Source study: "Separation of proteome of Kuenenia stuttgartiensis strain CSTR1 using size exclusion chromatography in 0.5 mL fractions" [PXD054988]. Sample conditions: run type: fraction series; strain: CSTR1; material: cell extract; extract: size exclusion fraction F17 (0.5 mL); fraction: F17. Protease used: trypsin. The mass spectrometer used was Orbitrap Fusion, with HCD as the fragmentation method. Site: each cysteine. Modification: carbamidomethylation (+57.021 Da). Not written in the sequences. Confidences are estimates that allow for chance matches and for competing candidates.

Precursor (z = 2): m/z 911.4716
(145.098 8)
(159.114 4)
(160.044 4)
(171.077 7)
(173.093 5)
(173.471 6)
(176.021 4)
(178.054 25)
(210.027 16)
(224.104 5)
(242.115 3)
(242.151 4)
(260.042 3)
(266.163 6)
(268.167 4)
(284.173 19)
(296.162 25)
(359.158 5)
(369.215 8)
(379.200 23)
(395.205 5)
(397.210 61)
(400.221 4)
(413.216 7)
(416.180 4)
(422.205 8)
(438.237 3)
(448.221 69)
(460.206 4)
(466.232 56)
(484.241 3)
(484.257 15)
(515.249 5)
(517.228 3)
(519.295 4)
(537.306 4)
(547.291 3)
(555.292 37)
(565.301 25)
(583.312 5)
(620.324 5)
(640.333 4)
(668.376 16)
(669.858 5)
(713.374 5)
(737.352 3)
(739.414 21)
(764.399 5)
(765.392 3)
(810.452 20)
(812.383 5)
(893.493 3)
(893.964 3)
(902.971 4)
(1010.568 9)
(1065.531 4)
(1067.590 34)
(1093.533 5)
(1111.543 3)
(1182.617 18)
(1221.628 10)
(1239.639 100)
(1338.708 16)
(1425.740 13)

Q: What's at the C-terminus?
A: Lysine (K)

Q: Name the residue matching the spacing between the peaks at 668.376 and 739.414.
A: The peaks are 71.038 apart, matching alanine (A) with residue mass 71.037.

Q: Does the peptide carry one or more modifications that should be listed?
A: Modified: yes (cyclisation to pyroglutamate on the N-terminus).

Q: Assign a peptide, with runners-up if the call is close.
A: (-17.03)-QIATSVGDGVTAAIAAEHK
P(correct): 99%

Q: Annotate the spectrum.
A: 284.173 y2, 413.216 y3, 484.257 y4, 555.292 y5, 668.376 y6, 739.414 y7, 810.452 y8, 1010.568 y10, 1067.590 y11, 1182.617 y12, 1239.639 y13, 620.324 y13^2, 669.858 y14^2, 1425.740 y15, 713.374 y15^2, 296.162 b3, 397.210 b4, 484.241 b5, 583.312 b6, 640.333 b7, 812.383 b9, 1338.708 b15, 266.163 y2-H2O, 395.205 y3-H2O, 893.493 y9-H2O, 1221.628 y13-H2O, 379.200 b4-H2O, 466.232 b5-H2O, 565.301 b6-H2O, 737.352 b8-H2O, 1065.531 b12-H2O, 268.167 a3, 369.215 a4, 145.098 AT-CO internal, 173.093 AT internal, 359.158 SVGD internal

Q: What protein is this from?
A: Thioredoxin reductase (trxB, Q1PXG5, Kuenenia stuttgartiensis), residues 284 to 302.